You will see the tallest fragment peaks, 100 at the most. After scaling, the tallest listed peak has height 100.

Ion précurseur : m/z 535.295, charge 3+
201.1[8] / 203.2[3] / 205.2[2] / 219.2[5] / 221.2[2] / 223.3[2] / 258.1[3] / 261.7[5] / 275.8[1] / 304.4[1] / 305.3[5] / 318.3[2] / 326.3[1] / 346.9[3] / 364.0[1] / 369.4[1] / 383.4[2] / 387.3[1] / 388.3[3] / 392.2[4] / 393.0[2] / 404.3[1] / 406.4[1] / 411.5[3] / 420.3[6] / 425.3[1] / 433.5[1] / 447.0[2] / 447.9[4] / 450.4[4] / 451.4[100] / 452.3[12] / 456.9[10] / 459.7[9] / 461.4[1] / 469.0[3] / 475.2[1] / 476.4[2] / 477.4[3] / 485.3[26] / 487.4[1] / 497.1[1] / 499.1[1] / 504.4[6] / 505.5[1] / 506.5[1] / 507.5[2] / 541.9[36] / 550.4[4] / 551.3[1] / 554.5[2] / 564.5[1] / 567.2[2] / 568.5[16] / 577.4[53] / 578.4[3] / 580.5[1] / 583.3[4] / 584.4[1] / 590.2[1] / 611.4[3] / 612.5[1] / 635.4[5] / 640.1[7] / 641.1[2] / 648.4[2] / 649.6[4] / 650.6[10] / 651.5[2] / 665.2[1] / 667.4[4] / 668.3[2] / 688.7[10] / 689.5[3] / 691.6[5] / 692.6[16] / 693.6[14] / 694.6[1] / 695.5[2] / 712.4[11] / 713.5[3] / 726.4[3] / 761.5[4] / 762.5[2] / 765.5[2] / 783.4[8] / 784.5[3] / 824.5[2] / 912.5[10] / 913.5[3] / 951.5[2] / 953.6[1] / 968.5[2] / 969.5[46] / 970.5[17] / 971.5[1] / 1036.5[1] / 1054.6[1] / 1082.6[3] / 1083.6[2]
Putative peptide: [+304.2054]-DYEAEGIAK[+304.2054]
P(correct): 99%
PTMs: an iTRAQ 8-plex tag on the N-terminus and an iTRAQ 8-plex tag on K9
Formula: C57[13C]14H114N16[15N]2O23
Theoretical neutral mass: 1602.8715 Da
Explained intensity: 68%
Cleavages seen: 8 of 8
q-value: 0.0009
Protein match: Methylcrotonoyl-CoA carboxylase beta chain, mitochondrial (Mccc2, Q5XIT9)
Protein positions: 412-420
Stretches of unproven order: none
Fragment ions:
451.4  y1
261.7  y2 2+
635.4  y3
692.6  y4
346.9  y4 2+
411.5  y5 2+
447.0  y6 2+
420.3  b1
583.3  b2
712.4  b3
783.4  b4
912.5  b5
456.9  b5 2+
969.5  b6
485.3  b6 2+
1082.6  b7
541.9  b7 2+
577.4  b8 2+
504.4  y2-H2O
765.5  b4-H2O
951.5  b6-H2O
568.5  b8-H2O 2+
452.3  y1 iso1
505.5  y2-H2O iso1
584.4  b2 iso1
713.5  b3 iso1
784.5  b4 iso1
913.5  b5 iso1
970.5  b6 iso1
1083.6  b7 iso1

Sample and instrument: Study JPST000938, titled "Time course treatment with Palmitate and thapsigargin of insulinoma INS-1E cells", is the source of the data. This one is from Rattus rattus. Enzyme used for proteolysis: trypsin. The mass spectrometer used was LTQ Orbitrap Velos, with CID as the fragmentation method. Fragment tolerance: 0.5 m/z.